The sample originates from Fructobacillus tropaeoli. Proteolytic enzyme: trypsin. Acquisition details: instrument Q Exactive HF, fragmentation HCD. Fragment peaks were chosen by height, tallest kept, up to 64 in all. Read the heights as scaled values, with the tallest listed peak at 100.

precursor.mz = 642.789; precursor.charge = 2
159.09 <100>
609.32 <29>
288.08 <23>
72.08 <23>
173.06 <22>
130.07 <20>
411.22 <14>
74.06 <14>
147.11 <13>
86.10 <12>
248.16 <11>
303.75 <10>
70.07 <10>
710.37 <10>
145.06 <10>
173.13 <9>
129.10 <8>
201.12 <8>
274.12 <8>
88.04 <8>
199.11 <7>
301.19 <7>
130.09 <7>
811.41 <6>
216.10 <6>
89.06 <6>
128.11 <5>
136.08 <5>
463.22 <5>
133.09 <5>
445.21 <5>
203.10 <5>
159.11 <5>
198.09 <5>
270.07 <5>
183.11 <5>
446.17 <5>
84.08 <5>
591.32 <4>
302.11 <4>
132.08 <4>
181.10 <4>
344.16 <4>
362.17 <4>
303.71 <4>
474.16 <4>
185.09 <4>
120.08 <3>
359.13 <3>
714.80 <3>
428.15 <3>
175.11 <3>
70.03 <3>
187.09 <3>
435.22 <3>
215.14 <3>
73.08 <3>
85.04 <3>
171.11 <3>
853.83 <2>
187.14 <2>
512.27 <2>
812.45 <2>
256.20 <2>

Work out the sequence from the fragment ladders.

Taking the precursor at m/z 642.789 with its charge of 2+, we get a neutral mass of 1283.563 Da.

Reading from the C-terminal end, the y series starts at water plus a proton (19.018):
y1 147.11: +128.09 = K
y2 248.16: +101.05 = T
y3 411.22: +163.06 = Y
y4 512.27: +101.05 = T
y5 609.32: +97.05 = P
y6 710.37: +101.05 = T
From the final y ion to the whole peptide (MH+): 574.20 = residues left unassigned

b series, reading in from the N-terminus, initial value a proton (1.007):
b2 173.06: +172.05 = a gap that could be D + G
b3 288.08: +115.02 = D
b4 474.16: +186.08 = W

Joining the ladders at b 474.16 and y 710.37: 101.05 = T

Reading, N- to C-terminus: (172.05 Da)DWTTPTYTK (unresolved stretches are given as masses).

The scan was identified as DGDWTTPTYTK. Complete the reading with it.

- DG: calculated 172.048, observed 172.05
Whole peptide: calculated 1283.567 Da, measured 1283.563.

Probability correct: 99%
Annotated peaks:
- y1, 147.11
- y2, 248.16
- y3, 411.22
- y4, 512.27
- y5, 609.32
- y6, 710.37
- b2, 173.06
- b3, 288.08
- b4, 474.16
- y1-H2O, 129.10
- y1-NH3, 130.09
- y5-H2O, 591.32
- b3-H2O, 270.07
- a1, 88.04
- a2, 145.06
- a4, 446.17
- int. TP-CO, 171.11
- int. TT-CO, 175.11
- int. TP-H2O, 181.10
- int. TT-H2O, 185.09
- int. TP, 199.11
- int. TT, 203.10
- int. DW-CO, 274.12
- int. DW, 302.11
- int. PTY-H2O, 344.16
- int. GDW, 359.13
- int. PTY, 362.17
- int. TPTY, 463.22
- immonium P, 70.07
- immonium T, 74.06
- immonium K-NH3, 84.08
- immonium Y, 136.08
- immonium W, 159.09